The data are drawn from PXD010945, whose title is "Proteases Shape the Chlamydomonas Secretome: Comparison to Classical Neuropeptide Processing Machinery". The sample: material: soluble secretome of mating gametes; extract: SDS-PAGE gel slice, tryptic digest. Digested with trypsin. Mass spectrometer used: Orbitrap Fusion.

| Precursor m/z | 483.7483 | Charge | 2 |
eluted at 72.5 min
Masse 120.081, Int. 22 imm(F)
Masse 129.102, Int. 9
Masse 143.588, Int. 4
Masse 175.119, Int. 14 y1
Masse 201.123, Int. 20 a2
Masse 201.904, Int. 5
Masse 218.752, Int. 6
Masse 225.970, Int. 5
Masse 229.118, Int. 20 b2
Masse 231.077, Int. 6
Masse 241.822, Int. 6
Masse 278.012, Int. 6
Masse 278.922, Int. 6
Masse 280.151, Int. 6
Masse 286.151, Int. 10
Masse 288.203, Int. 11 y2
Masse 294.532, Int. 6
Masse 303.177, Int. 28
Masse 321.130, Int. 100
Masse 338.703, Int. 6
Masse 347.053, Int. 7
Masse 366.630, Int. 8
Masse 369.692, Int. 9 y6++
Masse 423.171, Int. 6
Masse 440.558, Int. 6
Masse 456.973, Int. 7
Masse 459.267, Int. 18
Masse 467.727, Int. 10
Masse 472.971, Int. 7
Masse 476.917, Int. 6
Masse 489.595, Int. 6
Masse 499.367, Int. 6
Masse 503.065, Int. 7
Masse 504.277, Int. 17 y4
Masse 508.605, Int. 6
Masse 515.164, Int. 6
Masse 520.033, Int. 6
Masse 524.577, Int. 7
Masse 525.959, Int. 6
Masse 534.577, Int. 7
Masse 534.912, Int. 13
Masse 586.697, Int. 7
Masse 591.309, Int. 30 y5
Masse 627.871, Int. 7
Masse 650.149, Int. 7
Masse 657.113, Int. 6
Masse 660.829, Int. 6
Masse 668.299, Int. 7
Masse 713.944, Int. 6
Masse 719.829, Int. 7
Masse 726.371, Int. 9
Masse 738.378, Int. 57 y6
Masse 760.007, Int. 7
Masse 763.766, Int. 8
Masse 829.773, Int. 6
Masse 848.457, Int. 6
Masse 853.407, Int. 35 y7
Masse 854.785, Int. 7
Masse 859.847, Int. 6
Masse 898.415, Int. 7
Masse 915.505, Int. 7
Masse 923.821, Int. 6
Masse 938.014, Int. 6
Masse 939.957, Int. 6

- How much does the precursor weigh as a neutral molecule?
  The neutral mass is 965.482 Da, from (m/z − 1.00728) × 2.

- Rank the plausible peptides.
  LDFSSELR
Certainty: high

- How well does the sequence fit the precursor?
  Theoretical m/z = 483.7482, thus error = +0.2 ppm.

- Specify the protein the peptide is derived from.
  Cilia- and flagella-associated protein 418 (CHLRE_17g722400v5, A0A2K3CQE3), residues 217 to 224.

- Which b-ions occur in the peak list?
  b2.